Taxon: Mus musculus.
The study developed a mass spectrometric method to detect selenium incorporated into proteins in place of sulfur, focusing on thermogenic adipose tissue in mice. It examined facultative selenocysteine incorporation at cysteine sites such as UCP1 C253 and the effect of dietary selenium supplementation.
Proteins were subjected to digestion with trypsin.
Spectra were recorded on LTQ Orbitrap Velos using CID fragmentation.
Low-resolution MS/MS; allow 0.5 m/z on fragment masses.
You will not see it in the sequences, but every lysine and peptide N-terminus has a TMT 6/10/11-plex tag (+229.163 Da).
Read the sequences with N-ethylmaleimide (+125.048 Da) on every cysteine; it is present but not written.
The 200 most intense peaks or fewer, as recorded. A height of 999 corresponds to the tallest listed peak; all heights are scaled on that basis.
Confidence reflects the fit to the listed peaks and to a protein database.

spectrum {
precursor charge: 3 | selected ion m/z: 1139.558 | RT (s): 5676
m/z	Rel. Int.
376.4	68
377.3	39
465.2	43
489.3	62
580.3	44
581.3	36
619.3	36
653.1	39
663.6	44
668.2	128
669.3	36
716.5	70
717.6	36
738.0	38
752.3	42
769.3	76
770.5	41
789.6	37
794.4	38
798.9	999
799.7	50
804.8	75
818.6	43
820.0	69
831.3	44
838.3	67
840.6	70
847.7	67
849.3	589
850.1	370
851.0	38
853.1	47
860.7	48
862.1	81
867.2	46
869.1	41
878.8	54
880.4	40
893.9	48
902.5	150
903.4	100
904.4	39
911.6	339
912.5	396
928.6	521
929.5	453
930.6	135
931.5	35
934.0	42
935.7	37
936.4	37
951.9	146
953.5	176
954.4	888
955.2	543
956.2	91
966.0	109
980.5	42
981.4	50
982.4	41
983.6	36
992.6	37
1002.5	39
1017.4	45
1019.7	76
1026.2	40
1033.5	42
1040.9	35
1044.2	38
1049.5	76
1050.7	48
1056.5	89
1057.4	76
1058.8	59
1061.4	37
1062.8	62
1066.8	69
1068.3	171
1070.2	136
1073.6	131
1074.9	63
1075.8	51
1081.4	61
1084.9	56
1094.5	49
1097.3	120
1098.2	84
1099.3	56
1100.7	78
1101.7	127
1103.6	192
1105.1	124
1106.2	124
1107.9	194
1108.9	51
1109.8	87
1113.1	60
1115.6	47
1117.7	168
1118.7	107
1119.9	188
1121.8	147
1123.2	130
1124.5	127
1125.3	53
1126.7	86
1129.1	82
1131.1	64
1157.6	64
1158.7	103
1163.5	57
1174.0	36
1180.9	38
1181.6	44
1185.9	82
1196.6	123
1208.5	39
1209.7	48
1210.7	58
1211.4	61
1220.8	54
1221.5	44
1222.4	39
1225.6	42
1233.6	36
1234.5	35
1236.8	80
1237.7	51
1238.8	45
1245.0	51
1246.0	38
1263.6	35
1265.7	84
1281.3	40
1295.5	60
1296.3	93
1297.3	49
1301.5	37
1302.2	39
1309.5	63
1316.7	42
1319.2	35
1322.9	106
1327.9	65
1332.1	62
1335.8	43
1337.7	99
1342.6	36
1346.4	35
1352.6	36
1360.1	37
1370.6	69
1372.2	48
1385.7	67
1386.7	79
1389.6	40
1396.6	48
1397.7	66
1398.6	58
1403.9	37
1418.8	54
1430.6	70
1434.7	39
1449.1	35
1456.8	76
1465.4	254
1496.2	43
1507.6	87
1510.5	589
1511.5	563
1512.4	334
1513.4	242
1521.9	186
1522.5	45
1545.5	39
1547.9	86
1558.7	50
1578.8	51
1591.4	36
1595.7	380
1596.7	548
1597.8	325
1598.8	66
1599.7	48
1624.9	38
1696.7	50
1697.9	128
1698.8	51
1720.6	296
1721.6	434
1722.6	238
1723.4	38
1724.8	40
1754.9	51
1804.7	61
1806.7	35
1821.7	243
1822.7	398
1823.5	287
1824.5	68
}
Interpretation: ASGDYDNDCTNPITPLCTQPDQVIK
Est. probability: 99%
Alternatives: nothing close
Calculated monoisotopic mass: 3415.6318 Da
Backbone bonds with an ion: 13 of 24
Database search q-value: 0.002
Protein match: WD repeat-containing protein 48 (Wdr48, Q8BH57)
Position in protein: 334-358
Organism: Mus musculus
Order not shown by the fragments: S2-D6, N7-C9, P12-I13, P15-C17, Q22-V23, I24-K25
Peak annotations:
489.3  y2
716.5  y4
717.6  y4 iso1
831.3  y5
838.3  b6
849.3  y12^2
902.5  b14-H2O^2
911.6  b14^2
928.6  y6
954.4  y14^2
1056.5  y7
1057.4  y7 iso1
1157.6  y8
1295.5  b9
1396.6  b10
1510.5  b11
1511.5  b11 iso1
1558.7  y24^2
1595.7  y11
1696.7  y12
1720.6  b13
1821.7  b14